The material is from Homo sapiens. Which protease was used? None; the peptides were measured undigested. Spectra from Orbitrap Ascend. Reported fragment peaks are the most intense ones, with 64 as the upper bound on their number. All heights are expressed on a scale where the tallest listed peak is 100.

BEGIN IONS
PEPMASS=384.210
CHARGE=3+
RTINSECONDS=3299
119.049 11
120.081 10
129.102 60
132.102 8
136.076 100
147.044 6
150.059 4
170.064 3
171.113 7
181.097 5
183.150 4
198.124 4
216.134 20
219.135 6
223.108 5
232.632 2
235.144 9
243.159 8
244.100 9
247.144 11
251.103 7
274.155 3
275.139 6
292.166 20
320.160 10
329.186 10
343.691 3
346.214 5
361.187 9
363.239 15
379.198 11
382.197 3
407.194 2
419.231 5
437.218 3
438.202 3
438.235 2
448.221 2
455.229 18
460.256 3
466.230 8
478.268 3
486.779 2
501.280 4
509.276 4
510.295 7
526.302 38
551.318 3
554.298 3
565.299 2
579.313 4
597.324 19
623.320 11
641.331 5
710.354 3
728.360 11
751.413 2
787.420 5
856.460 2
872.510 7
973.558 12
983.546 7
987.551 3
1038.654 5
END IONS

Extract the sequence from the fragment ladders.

In neutral form, the 3+ precursor at m/z 384.210 has a mass of 1149.608 Da.

y series, C-terminal residue first, counted from water plus a proton (19.018):
y1 132.102: +113.084 = L/I
y2 219.135: +87.033 = S
y3 382.197: +163.062 = Y
y4 510.295: +128.098 = K
y5 597.324: +87.029 = S
y? 987.551: +390.227 = an unresolved gap
Delta mass, final y ion to intact peptide (MH+): 163.06 = Y

b-ion ladder, read starting at the N-terminus, from a single proton (1.007):
b2 292.166: +291.159 = possibly K + Y (order not shown)
b3 455.229: +163.063 = Y
b4 554.298: +99.069 = V
b5 641.331: +87.033 = S

Between the cleavages of b 292.166 and y 987.551, by the precursor mass: 128.09 = K

Match: YKYVSKYSL, calculated mass 1149.607 Da. These steps cannot tell L from I.

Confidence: near certain
Matched peaks: 132.102 (y1) | 136.076 (imm. Y) | 219.135 (y2) | 274.155 (b2-H2O) | 275.139 (b2-NH3) | 292.166 (b2) | 361.187 (internal-SKY-H2O) | 379.198 (internal-SKY) | 382.197 (y3) | 437.218 (b3-H2O) | 438.202 (b3-NH3) | 455.229 (b3) | 466.230 (internal-SKYS) | 478.268 (internal-KYVS) | 510.295 (y4) | 526.302 (a4) | 554.298 (b4) | 579.313 (y5-H2O) | 597.324 (y5) | 623.320 (b5-H2O) | 641.331 (b5) | 751.413 (b6-H2O) | 987.551 (y8)